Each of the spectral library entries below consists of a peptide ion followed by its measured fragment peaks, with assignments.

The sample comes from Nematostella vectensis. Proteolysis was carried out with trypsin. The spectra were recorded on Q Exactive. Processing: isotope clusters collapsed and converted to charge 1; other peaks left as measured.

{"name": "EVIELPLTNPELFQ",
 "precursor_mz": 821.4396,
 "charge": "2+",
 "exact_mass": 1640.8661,
 "ms2": [[120.0810,100,"Imm-F"],[129.1023,45],[130.0502,51,"y1-NH3"],[130.0651,10],[136.0756,76],[147.0764,77,"y1"],[147.1129,9],[159.0919,35],[173.1286,19],[201.1228,31,"a2"],[212.1028,9,"NP internal"],[213.0867,9],[227.1016,32,"PE internal"],[229.1185,39,"b2"],[233.1282,25],[233.1643,21,"LF-CO internal"],[243.1343,29,"IE internal"],[258.1444,17],[261.1245,18],[261.1595,34,"LF internal"],[277.1170,16,"y2-NH3"],[294.1455,65,"y2"],[294.1769,9],[324.1907,16,"b3-H2O"],[340.1859,26,"ELP internal"],[341.1440,9,"NPE internal"],[342.2020,18,"b3"],[372.1784,9],[392.2179,14],[426.2337,10,"PLTN internal"],[453.2396,10],[471.2455,31,"b4"],[633.3207,51,"y5"],[765.4155,15],[1045.5621,20],[1048.7642,10],[1051.7738,9],[1051.9689,27],[1052.1814,17],[1058.5453,20,"y9"]]}
Estimated confidence: secure